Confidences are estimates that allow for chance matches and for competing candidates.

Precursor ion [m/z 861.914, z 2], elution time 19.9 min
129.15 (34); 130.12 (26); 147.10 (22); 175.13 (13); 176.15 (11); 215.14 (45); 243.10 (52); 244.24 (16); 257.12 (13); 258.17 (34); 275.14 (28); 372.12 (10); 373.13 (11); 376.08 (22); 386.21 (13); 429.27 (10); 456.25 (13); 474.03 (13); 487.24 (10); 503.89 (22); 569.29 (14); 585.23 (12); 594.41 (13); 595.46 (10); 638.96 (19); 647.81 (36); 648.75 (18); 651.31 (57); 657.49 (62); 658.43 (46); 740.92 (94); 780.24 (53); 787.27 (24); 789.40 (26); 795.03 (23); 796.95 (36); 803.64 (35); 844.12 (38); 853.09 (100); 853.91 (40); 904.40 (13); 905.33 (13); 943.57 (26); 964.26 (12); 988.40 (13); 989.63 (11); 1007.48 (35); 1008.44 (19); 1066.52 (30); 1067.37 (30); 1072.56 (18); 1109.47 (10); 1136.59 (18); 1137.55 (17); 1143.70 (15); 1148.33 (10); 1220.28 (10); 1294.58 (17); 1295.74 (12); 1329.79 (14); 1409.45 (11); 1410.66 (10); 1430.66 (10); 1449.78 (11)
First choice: LEADGTEKVEGSMTQK
How sure: secure
Mods: none
Intensity explained: 48%
From protein: Exocyst complex component 2 (Exoc2, Q9D4H1)
Position in protein: 226-241
Organism: Mus musculus
Measured neutral mass: 1721.813 Da
Stretches of unproven order: L1-E2, A3-D4, G5-T6, K8-V9, S12-M13
Labelled peaks:
129.15 (34) (y1-H2O); 130.12 (26) (?); 147.10 (22) (y1); 175.13 (13) (?); 176.15 (11) (?); 215.14 (45) (a2); 243.10 (52) (b2); 244.24 (16) (?); 257.12 (13) (y2-H2O); 258.17 (34) (?); 275.14 (28) (y2); 372.12 (10) (?); 373.13 (11) (?); 376.08 (22) (y3); 386.21 (13) (?); 429.27 (10) (b4); 456.25 (13) (?); 474.03 (13) (?); 487.24 (10) (?); 503.89 (22) (?); 569.29 (14) (?); 585.23 (12) (?); 594.41 (13) (y5); 595.46 (10) (?); 638.96 (19) (y12-H2O++); 647.81 (36) (y12++); 648.75 (18) (?); 651.31 (57) (y6); 657.49 (62) (?); 658.43 (46) (?); 740.92 (94) (y14++); 780.24 (53) (y7); 787.27 (24) (?); 789.40 (26) (?); 795.03 (23) (?); 796.95 (36) (?); 803.64 (35) (?); 844.12 (38) (?); 853.09 (100) (prec-H2O++); 853.91 (40) (?); 904.40 (13) (?); 905.33 (13) (?); 943.57 (26) (b9); 964.26 (12) (?); 988.40 (13) (?); 989.63 (11) (?); 1007.48 (35) (y9); 1008.44 (19) (y9 M+1); 1066.52 (30) (?); 1067.37 (30) (?); 1072.56 (18) (b10); 1109.47 (10) (?); 1136.59 (18) (y10); 1137.55 (17) (?); 1143.70 (15) (?); 1148.33 (10) (?); 1220.28 (10) (?); 1294.58 (17) (y12); 1295.74 (12) (y12 M+1); 1329.79 (14) (?); 1409.45 (11) (?); 1410.66 (10) (?); 1430.66 (10) (b14-H2O); 1449.78 (11) (?)

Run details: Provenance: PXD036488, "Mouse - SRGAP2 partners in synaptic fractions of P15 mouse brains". The sample analysed here came from Mus musculus. Experimental condition: strain: Swiss; material: brain synaptic membrane fraction; time: postnatal day 15; extract: co-immunoprecipitation, on-bead tryptic digest. Proteins were digested with trypsin. Spectra were acquired by HCD fragmentation; the instrument was Orbitrap Fusion. Fragments were measured at unit resolution, so match them within 0.5 m/z.